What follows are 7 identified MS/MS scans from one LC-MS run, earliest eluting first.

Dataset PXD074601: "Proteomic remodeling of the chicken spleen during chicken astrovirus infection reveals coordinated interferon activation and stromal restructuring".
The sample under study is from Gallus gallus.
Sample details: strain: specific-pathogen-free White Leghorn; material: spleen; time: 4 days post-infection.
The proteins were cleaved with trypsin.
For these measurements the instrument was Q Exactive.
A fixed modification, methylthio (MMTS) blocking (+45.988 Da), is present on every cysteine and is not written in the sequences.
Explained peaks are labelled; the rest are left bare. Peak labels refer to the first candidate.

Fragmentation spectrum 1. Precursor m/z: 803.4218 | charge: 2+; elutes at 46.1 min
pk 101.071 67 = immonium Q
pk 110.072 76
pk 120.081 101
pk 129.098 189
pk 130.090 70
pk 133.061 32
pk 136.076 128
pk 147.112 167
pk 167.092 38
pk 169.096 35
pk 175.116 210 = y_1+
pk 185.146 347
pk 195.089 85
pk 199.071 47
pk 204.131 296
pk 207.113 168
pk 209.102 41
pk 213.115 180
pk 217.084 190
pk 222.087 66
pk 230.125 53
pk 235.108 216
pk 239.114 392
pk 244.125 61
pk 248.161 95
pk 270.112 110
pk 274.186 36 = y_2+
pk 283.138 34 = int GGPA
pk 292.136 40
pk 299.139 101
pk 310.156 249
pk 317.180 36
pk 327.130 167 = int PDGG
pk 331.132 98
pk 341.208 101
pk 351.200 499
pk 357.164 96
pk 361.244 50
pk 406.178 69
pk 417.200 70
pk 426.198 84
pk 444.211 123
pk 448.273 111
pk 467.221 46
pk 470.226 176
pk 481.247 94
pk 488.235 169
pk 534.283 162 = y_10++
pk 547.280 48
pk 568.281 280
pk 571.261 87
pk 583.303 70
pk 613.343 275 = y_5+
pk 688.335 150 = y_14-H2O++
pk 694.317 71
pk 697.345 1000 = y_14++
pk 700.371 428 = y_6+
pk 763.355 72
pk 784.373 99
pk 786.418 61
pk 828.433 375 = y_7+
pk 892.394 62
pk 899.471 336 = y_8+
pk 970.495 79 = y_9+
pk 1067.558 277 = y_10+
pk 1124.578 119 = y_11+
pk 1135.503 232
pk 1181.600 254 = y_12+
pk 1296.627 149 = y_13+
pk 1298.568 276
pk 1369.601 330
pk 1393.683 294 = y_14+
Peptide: VIPDGGPAAQSPQNVR, probability 99%
Precursor error: +1.2 ppm
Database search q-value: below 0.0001
Source protein: 2-oxoglutarate dehydrogenase complex component E1 (OGDH, A0A8V0Z707)
Probably co-isolated: THAYGWESEAATER (2+), giving b_2+ 239.114, y_5+ 547.280, y_7+ 763.355, y_8+ 892.394, y_10+ 1135.503, y_11+ 1298.568, y_12+ 1369.601

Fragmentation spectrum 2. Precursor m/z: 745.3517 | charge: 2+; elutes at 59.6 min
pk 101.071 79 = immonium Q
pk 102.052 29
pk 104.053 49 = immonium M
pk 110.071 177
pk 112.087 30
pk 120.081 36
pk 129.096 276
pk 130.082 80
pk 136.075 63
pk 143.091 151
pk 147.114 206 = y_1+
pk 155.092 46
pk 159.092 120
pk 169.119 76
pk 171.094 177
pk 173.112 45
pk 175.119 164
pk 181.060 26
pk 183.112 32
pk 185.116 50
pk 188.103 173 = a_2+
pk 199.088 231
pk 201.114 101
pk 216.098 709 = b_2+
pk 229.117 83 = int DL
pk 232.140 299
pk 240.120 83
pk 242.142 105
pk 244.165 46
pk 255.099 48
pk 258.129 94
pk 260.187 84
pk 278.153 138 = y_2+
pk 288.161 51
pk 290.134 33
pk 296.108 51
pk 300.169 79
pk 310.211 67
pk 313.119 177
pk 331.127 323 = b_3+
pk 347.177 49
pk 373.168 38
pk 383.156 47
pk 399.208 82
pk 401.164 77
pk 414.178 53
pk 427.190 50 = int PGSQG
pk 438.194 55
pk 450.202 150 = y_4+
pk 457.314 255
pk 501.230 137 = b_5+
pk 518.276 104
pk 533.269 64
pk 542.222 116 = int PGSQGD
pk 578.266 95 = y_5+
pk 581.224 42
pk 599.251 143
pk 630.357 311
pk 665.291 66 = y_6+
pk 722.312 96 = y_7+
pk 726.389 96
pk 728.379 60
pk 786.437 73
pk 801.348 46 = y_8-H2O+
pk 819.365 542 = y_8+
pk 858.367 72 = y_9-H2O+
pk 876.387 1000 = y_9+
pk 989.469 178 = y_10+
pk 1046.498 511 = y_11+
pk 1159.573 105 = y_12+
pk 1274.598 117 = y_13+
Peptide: NTDLGLGPGSQGDMK, probability 99%
Precursor error: +0.7 ppm
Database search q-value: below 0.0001
Source protein: Vesicle transport through interaction with t-SNAREs homolog 1B (VTI1B, E1BUX5)

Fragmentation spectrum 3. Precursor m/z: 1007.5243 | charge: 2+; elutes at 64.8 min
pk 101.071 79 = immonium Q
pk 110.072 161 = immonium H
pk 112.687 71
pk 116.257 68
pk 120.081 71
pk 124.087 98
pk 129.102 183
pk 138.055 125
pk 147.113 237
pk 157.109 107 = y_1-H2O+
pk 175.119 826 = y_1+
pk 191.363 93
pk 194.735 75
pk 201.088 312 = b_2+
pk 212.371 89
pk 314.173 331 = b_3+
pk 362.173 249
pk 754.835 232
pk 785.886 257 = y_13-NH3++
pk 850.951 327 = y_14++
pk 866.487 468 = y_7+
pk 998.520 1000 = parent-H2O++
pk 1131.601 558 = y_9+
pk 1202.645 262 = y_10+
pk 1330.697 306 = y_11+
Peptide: EALLQEQAHQHQAELLR, probability 90%
Precursor error: -2.6 ppm
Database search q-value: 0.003
Source protein: Golgin B1 (GOLGB1, A0A8V0XQ47)

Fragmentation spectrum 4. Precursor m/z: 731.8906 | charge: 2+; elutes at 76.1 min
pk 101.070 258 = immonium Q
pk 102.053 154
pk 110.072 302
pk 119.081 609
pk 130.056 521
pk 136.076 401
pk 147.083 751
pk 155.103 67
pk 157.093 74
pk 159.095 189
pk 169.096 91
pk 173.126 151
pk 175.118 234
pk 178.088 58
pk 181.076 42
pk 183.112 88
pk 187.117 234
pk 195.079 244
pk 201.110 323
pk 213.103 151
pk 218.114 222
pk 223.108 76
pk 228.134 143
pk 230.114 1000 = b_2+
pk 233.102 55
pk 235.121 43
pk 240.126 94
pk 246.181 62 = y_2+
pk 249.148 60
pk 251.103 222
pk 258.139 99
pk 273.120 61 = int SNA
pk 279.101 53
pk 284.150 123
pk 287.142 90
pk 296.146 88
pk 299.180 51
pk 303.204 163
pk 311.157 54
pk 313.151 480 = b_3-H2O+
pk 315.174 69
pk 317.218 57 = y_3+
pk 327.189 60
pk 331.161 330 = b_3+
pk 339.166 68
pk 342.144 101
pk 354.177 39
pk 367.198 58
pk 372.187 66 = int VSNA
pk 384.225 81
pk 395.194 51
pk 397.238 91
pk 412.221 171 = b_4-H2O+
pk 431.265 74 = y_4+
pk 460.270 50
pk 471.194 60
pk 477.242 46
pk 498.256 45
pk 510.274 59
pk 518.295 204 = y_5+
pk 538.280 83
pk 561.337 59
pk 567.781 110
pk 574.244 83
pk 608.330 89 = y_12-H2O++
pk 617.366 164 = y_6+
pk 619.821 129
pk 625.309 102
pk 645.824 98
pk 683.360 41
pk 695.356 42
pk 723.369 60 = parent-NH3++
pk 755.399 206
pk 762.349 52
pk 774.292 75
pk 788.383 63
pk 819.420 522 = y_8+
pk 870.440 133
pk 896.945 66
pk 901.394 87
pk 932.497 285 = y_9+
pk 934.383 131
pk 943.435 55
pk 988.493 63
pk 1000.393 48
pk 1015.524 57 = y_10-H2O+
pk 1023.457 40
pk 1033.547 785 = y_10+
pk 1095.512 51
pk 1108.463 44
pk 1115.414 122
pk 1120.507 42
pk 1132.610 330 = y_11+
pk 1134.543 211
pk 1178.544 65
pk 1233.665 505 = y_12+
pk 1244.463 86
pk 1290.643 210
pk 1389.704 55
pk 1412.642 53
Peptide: TQTVTISDVSNAVK, probability 99%
Precursor error: -0.6 ppm
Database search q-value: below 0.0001
Source protein: Protein 4.1 (EPB41, A0A8V0Z185)

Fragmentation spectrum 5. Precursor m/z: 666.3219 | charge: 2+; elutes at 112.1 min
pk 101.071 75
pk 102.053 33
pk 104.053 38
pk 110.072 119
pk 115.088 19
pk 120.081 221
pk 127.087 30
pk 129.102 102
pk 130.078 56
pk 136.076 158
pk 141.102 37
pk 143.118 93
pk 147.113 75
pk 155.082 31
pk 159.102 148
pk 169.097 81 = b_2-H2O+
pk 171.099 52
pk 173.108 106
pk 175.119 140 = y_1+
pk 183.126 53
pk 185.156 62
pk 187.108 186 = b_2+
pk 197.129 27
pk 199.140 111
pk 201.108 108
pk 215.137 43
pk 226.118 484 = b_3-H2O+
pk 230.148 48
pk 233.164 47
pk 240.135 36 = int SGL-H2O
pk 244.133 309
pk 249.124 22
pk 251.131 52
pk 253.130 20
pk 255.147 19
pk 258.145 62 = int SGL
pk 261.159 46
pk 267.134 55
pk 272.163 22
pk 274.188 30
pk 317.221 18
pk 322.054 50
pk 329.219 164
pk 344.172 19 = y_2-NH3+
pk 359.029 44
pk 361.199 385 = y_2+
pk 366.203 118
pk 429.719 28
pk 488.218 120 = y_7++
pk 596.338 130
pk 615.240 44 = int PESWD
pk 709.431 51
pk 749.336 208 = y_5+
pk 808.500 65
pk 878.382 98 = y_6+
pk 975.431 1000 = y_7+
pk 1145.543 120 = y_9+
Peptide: VSGLPESWDWR, probability 99%
Precursor error: -1.0 ppm
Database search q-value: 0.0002
Source protein: Dipeptidyl peptidase 1 (CTSC, A0A8V0XNR7)

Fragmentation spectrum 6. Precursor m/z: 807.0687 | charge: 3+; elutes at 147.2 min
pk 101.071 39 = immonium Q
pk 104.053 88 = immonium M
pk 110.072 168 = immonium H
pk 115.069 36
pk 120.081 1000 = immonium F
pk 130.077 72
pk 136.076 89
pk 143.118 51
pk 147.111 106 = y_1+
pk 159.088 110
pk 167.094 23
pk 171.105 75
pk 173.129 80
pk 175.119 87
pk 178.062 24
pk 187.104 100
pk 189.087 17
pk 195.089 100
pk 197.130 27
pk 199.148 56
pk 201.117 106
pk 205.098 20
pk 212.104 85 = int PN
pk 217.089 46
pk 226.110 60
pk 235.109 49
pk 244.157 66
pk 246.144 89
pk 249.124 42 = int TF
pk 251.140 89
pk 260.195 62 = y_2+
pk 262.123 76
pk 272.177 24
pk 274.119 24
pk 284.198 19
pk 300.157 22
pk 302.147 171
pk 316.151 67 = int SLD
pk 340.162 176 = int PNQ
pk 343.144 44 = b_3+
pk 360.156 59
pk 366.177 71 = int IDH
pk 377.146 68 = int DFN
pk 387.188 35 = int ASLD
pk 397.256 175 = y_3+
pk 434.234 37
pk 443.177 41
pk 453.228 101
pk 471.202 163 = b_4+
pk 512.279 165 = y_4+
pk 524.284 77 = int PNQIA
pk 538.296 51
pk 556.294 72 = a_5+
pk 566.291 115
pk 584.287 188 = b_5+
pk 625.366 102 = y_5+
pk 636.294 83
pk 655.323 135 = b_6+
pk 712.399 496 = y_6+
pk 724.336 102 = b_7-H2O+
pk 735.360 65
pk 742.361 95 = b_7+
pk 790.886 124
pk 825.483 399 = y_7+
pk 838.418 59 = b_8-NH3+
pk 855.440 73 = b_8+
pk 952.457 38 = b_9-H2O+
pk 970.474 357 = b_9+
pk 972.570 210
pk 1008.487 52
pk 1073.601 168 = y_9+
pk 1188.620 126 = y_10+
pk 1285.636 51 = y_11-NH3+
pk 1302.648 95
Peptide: MPNQIASLDFNDTFLSIDHLK, probability 98%
Precursor error: -1.9 ppm
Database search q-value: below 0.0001
Source protein: RNA helicase aquarius (AQR, A0A8V0XHD1)

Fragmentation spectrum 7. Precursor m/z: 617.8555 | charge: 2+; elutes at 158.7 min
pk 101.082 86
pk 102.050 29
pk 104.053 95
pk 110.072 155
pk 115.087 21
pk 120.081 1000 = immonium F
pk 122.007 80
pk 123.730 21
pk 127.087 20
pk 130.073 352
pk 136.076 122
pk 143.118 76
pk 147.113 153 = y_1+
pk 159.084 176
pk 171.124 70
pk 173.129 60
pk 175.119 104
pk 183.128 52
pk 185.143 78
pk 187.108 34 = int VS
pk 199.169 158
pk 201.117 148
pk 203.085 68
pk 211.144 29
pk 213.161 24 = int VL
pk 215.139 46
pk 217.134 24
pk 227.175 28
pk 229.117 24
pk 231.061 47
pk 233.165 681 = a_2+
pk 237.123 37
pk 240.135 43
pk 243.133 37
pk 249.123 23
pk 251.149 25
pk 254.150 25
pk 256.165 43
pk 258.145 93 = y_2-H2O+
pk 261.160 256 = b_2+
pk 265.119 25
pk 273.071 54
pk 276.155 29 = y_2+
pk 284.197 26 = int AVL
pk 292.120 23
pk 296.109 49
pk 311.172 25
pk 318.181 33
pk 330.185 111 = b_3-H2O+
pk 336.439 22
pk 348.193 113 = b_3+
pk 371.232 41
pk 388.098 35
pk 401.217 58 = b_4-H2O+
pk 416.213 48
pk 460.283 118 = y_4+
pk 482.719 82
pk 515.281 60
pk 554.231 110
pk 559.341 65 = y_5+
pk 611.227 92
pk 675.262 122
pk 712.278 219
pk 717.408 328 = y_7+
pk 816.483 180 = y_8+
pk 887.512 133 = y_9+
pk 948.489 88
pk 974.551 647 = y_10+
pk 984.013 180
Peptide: FLSAVSAVLAEK, probability 99%
Precursor error: -0.4 ppm
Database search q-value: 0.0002
Source protein: Hemoglobin subunit alpha-D (HBAD, P02001)